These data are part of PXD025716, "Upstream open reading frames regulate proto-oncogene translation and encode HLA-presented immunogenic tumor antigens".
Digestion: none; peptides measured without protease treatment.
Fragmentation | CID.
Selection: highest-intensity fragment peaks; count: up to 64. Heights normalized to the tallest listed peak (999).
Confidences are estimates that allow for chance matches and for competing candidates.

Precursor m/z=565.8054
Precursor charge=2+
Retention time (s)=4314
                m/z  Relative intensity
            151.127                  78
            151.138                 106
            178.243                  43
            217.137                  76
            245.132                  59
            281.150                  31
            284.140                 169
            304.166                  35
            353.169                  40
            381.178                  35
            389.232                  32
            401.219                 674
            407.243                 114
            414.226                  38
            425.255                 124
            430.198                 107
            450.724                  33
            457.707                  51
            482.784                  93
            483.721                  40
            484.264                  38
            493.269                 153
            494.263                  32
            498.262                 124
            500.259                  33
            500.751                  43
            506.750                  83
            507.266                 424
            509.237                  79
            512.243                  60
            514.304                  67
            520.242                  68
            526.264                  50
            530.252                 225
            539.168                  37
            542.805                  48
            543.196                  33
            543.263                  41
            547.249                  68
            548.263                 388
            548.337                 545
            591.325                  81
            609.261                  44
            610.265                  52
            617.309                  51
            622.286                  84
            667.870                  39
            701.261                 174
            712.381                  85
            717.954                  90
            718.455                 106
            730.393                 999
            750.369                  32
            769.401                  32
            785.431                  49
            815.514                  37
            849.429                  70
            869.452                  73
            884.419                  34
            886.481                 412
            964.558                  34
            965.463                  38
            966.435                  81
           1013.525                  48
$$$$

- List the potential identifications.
  MLTDRIPWV
Estimated confidence: 98%

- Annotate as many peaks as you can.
  - 217.137: a2
- 245.132: b2
- 284.140: int. PW
- 304.166: y2
- 401.219: y3
- 414.226: b7 2+
- 498.262: b8-H2O 2+
- 507.266: b8 2+
- 514.304: y4
- 617.309: b5
- 712.381: b6-H2O
- 730.393: b6
- 785.431: y6
- 869.452: y7-NH3
- 886.481: y7
- 1013.525: b8

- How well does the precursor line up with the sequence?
  Computed m/z 565.8050, giving +0.7 ppm error.

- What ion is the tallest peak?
  At m/z 730.393: b6, corresponding to the first 6 residues (MLTDRI), charge 1+.

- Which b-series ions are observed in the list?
  b2, b5, b6, b7 and b8.

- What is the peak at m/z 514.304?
  The signal at m/z 514.304 is annotated y4: the last 4 residues (IPWV), charge 1+.